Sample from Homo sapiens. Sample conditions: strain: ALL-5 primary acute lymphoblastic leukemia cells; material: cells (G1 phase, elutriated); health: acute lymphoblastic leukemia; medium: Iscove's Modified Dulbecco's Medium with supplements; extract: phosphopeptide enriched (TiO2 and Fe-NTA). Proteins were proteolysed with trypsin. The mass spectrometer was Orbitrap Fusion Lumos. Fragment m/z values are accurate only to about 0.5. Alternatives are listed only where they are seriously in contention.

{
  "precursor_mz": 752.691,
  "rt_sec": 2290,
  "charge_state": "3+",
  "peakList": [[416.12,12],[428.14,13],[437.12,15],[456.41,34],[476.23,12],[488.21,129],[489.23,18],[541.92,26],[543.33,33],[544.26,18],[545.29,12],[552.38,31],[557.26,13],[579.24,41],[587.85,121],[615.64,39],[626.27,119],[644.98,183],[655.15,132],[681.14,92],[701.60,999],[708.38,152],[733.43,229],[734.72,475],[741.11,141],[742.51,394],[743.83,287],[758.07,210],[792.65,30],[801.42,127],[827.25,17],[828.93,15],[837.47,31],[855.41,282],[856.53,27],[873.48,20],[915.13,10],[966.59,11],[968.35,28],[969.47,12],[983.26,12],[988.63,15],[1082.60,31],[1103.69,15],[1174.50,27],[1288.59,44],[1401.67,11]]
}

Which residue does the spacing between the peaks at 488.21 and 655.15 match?
Observed difference: 166.94. Matching residue: serine (S) with phosphorylation. Residue mass: 167.00.

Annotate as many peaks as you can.
701.60 b(11)²⁺, 742.51 y(6), 855.41 y(7), 758.07 b(12)²⁺, 644.98 b(10)²⁺, 655.15 y(5), 488.21 y(4), 801.42 b(13)²⁺, 587.85 b(9)²⁺, 626.27 y(11)-NH3²⁺ or y(11)-H2O²⁺, 1288.59 b(10), 456.41 b(2), 543.33 b(3), 837.47 y(7)-H2O, 1082.60 y(9), 552.38 b(8)²⁺, 792.65 b(13)-H2O²⁺, 968.35 y(8), 1174.50 b(9), 541.92 y(9)²⁺, 489.23 y(4)+i, 557.26 y(5)-H3PO4, 969.47 y(8)+i, 1401.67 b(11)

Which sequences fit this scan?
{"[TMT6plex]-LLSSNEDDANILSS[Phospho]PTDR": "95%"}

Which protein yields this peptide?
Mediator of RNA polymerase II transcription subunit 24 (MED24, O75448), residues 860 to 877.

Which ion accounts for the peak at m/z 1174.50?
The ion b(9) accounts for m/z 1174.50: the first 9 residues (LLSSNEDDA), charge 1+.